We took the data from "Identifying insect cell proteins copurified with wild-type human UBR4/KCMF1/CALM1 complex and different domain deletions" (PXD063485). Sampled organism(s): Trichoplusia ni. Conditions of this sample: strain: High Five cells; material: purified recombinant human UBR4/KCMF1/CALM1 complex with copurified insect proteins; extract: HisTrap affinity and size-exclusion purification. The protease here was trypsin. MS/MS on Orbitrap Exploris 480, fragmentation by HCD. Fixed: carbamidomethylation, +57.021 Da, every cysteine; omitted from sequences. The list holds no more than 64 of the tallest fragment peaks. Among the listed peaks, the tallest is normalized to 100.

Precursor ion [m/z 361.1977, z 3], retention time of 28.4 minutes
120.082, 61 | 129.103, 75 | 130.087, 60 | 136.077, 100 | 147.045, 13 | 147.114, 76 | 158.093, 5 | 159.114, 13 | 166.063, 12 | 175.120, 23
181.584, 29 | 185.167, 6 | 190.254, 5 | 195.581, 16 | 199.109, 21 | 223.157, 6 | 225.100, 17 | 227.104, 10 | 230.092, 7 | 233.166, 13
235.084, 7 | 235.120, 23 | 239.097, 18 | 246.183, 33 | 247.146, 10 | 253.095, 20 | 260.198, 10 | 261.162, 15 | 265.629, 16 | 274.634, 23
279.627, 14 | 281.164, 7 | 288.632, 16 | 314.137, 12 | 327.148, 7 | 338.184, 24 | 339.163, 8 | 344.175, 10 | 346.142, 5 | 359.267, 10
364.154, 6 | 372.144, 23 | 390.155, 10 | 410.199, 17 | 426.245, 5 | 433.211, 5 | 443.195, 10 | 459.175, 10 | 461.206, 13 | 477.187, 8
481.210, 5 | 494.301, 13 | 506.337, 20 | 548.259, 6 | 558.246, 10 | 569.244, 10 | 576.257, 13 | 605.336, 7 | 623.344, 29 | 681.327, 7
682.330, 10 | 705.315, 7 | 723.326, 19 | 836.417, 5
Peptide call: HDHSVFLVK (confidence 99%)
Mods: none
Error: -0.3 ppm
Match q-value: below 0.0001
Observed mass: 1080.571 Da
Fragment assignments:
120.082, 61 "F immonium" | 129.103, 75 "y1-H2O" | 130.087, 60 "y1-NH3" | 136.077, 100 "unassigned" | 147.045, 13 "unassigned" | 147.114, 76 "y1" | 158.093, 5 "unassigned" | 159.114, 13 "unassigned" | 166.063, 12 "unassigned" | 175.120, 23 "unassigned"
181.584, 29 "unassigned" | 185.167, 6 "unassigned" | 190.254, 5 "unassigned" | 195.581, 16 "b3++" | 199.109, 21 "unassigned" | 223.157, 6 "unassigned" | 225.100, 17 "a2" | 227.104, 10 "unassigned" | 230.092, 7 "b4-H2O++" | 233.166, 13 "FL-CO internal"
235.084, 7 "b2-H2O" | 235.120, 23 "unassigned" | 239.097, 18 "b4++" | 246.183, 33 "y2" | 247.146, 10 "VF internal" | 253.095, 20 "b2" | 260.198, 10 "unassigned" | 261.162, 15 "FL internal" | 265.629, 16 "unassigned" | 274.634, 23 "unassigned"
279.627, 14 "b5-H2O++" | 281.164, 7 "unassigned" | 288.632, 16 "b5++" | 314.137, 12 "unassigned" | 327.148, 7 "unassigned" | 338.184, 24 "unassigned" | 339.163, 8 "unassigned" | 344.175, 10 "unassigned" | 346.142, 5 "unassigned" | 359.267, 10 "y3"
364.154, 6 "unassigned" | 372.144, 23 "b3-H2O" | 390.155, 10 "b3" | 410.199, 17 "unassigned" | 426.245, 5 "unassigned" | 433.211, 5 "unassigned" | 443.195, 10 "unassigned" | 459.175, 10 "b4-H2O" | 461.206, 13 "unassigned" | 477.187, 8 "b4"
481.210, 5 "unassigned" | 494.301, 13 "unassigned" | 506.337, 20 "y4" | 548.259, 6 "a5" | 558.246, 10 "b5-H2O" | 569.244, 10 "unassigned" | 576.257, 13 "b5" | 605.336, 7 "unassigned" | 623.344, 29 "unassigned" | 681.327, 7 "unassigned"
682.330, 10 "unassigned" | 705.315, 7 "b6-H2O" | 723.326, 19 "b6" | 836.417, 5 "b7"